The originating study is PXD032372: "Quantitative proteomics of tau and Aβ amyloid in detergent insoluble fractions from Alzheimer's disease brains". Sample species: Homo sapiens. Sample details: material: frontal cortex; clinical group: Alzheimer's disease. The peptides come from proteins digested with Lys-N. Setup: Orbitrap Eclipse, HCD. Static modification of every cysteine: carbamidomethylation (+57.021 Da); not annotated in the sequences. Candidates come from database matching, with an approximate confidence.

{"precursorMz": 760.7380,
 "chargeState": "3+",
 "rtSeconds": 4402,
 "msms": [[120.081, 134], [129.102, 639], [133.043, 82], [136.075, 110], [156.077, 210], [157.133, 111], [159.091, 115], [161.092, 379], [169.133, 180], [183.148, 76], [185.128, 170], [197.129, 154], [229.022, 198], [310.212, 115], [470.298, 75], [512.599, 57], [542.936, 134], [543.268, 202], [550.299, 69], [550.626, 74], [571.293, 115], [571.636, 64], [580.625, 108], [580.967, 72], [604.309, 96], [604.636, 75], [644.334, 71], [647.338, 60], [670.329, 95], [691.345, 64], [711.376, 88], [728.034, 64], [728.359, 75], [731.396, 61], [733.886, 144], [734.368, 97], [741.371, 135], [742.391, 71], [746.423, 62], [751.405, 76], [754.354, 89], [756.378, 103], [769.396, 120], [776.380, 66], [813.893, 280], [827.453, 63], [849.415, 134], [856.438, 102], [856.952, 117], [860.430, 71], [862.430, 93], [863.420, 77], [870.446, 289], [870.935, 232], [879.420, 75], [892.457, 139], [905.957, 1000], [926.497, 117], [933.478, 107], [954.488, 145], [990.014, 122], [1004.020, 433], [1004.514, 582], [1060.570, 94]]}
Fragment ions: imm(F) (120.081), imm(C(cam)) (133.043), y2 (161.092), int PVL (310.212), y5 (470.298), b5 (670.329), b13++ (733.886), b6 (741.371), b14++ (813.893), b15++ (870.446), b16++ (905.957), b8 (926.497), b17++ (954.488), b18++ (1004.020), b18++ M+1 (1004.514), b19++ (1060.570)
Candidate: KEFHQAGKPIGLCCIAPVLAA [0.99]
Molecular formula: C102H166N28O27S2; Precursor error: +0.1 ppm; Intensity explained: 43%; Bond coverage: 10 of 20; Organism: Homo sapiens; Neutral mass: 2279.192 Da